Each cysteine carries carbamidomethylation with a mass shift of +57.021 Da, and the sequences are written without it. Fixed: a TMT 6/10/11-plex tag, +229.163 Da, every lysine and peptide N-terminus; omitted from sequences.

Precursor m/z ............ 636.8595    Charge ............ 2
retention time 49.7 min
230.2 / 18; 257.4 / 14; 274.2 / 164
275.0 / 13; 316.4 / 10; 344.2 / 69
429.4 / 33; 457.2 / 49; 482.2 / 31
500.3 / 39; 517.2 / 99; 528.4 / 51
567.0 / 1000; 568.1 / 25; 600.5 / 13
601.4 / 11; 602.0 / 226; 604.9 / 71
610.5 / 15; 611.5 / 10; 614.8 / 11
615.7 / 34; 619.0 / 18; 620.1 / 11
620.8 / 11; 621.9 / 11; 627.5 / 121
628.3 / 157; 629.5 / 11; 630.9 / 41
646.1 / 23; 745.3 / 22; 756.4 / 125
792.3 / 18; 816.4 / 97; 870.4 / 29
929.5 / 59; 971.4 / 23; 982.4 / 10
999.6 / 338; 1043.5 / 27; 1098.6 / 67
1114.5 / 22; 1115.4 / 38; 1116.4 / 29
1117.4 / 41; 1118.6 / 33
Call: NIAVENEVR [99%]
Elemental formula: C51[13C]4H94N15[15N]O18 | Calculated monoisotopic mass: 1271.7037 Da | Error: +0.6 ppm | Bonds covered: 8 of 8 | Protein's organism: Mus musculus
Marked peaks:
230.2 / 18 [?]; 257.4 / 14 [?]; 274.2 / 164 [y2]
275.0 / 13 [?]; 316.4 / 10 [?]; 344.2 / 69 [b1]
429.4 / 33 [a2]; 457.2 / 49 [b2]; 482.2 / 31 [?]
500.3 / 39 [?]; 517.2 / 99 [y4]; 528.4 / 51 [b3]
567.0 / 1000 [?]; 568.1 / 25 [?]; 600.5 / 13 [?]
601.4 / 11 [?]; 602.0 / 226 [?]; 604.9 / 71 [?]
610.5 / 15 [?]; 611.5 / 10 [?]; 614.8 / 11 [?]
615.7 / 34 [?]; 619.0 / 18 [?]; 620.1 / 11 [?]
620.8 / 11 [?]; 621.9 / 11 [?]; 627.5 / 121 [b4]
628.3 / 157 [?]; 629.5 / 11 [?]; 630.9 / 41 [?]
646.1 / 23 [?]; 745.3 / 22 [y6]; 756.4 / 125 [b5]
792.3 / 18 [?]; 816.4 / 97 [y7]; 870.4 / 29 [b6]
929.5 / 59 [y8]; 971.4 / 23 [?]; 982.4 / 10 [?]
999.6 / 338 [b7]; 1043.5 / 27 [?]; 1098.6 / 67 [b8]
1114.5 / 22 [?]; 1115.4 / 38 [?]; 1116.4 / 29 [?]
1117.4 / 41 [?]; 1118.6 / 33 [?]

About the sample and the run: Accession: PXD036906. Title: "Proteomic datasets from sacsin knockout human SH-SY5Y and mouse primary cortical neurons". The sample was taken from Mus musculus. Enzymatic digestion was performed using trypsin. Fragmented by CID. Fragment masses are of low resolution, good to about 0.5 m/z.